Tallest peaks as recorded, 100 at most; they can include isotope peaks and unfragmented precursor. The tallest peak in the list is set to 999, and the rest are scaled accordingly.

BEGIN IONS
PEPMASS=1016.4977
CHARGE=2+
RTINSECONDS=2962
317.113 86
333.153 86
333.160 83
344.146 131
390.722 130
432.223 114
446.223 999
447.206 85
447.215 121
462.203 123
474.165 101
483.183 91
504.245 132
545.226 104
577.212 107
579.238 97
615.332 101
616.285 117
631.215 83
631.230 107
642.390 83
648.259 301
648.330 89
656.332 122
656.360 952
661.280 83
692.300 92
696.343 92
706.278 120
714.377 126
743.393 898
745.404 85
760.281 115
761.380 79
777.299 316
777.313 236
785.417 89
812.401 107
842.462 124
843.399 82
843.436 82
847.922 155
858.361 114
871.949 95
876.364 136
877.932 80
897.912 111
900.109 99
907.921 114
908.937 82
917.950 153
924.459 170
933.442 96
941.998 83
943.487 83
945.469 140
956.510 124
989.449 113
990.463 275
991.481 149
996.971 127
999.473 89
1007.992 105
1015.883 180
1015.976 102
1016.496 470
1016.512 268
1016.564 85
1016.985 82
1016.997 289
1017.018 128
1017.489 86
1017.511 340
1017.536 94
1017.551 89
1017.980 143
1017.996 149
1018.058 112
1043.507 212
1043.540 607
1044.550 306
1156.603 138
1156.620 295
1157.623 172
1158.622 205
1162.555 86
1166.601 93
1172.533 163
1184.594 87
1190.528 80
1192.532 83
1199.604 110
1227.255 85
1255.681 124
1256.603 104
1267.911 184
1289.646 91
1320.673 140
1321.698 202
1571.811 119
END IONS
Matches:
* NAFEDAEVISNVSPLPSDK, probability 99%
Chemical formula: C88H138N22O33
Matched intensity: 43%
Bond coverage: 11 of 18
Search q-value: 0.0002
Organism: Candidatus Lokiarchaeum
Order not shown by the fragments: N1-F3, D5-A6, P14-L15, P16-K19
Labelled peaks: y4 at 446.223, y6 at 656.360, y7 at 743.393, y10 at 1043.540, precursor 2+ at 1016.496, b7 at 777.299, y10 isotope at 1044.550, b6 at 648.259, y11 at 1156.620, y11 2nd isotope at 1158.622, y11 isotope at 1157.623, b11-H2O at 1172.533, b8 at 876.364, y8 at 842.462, y9 at 956.510, y12 at 1255.681, b4 at 462.203, b7-NH3 at 760.281, b8-H2O at 858.361, b9 at 989.449, b6-NH3 at 631.230, precursor-NH3 2+ at 1007.992, b3 at 333.153, b11 at 1190.528

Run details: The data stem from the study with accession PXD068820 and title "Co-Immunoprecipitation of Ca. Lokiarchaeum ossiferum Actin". This sample is of Candidatus Lokiarchaeum ossiferum origin. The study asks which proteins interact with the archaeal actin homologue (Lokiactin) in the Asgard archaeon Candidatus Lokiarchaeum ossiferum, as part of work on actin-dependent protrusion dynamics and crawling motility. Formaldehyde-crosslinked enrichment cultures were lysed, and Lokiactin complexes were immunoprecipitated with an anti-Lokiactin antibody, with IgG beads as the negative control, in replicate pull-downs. Experimental condition: material: formaldehyde-crosslinked cell lysate; treatment: IgG beads (control); extract: immunoprecipitation, on-bead digest. The enzyme used for digestion was trypsin. The instrument was timsTOF HT.